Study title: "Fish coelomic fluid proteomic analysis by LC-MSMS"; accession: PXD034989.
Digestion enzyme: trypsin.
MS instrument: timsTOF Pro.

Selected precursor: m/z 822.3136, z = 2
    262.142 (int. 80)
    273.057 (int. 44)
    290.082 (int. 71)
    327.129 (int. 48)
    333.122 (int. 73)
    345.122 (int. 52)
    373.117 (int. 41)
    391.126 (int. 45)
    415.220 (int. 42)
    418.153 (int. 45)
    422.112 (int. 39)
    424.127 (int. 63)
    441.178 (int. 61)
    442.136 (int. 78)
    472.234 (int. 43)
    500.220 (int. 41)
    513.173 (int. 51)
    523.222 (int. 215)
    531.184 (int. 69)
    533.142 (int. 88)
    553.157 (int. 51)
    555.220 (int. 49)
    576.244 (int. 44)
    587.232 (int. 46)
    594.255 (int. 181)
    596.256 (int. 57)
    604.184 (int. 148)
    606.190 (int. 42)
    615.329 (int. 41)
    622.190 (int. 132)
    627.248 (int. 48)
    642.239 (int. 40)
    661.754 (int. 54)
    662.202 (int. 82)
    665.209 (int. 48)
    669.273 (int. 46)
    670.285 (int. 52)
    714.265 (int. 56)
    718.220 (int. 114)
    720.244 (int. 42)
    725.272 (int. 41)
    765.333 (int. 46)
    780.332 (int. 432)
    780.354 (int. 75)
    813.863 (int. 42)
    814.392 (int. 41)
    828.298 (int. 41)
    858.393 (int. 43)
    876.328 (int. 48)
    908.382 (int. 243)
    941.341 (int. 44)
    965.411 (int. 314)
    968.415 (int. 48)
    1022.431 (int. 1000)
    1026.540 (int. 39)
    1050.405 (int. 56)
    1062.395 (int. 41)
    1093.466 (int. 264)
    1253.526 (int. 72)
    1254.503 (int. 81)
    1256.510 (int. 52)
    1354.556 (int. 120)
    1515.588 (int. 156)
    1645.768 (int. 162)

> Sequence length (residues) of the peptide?
Number of residues: 14.

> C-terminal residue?
The residue is lysine (K).

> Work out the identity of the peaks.
y(2) 262.142, b(2) 290.082, internal TC[Carbamidomethyl]A 333.122, b(3)-H2O 373.117, b(3) 391.126, internal WAC[Carbamidomethyl] 418.153, internal C[Carbamidomethyl]TC[Carbamidomethyl] 422.112, y(4) 523.222, b(4)-H2O 533.142, y(5)-H2O 576.244, y(5) 594.255, b(5)-H2O 604.184, b(5) 622.190, y(11)²⁺ 627.248, y(12)-NH3²⁺ 669.273, b(7)-H2O 718.220, y(6) 780.332, y(7) 908.382, y(8) 965.411, y(9) 1022.431, y(10) 1093.466, y(11) 1253.526, y(12) 1354.556

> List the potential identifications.
EC[Carbamidomethyl]TC[Carbamidomethyl]AGGQWAC[Carbamidomethyl]TDK
Confidence: 0.99
Other contenders: none

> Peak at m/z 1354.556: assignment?
m/z 1354.556 is due to y(12), that is, the last 12 residues (TCAGGQWACTDK), charge 1+.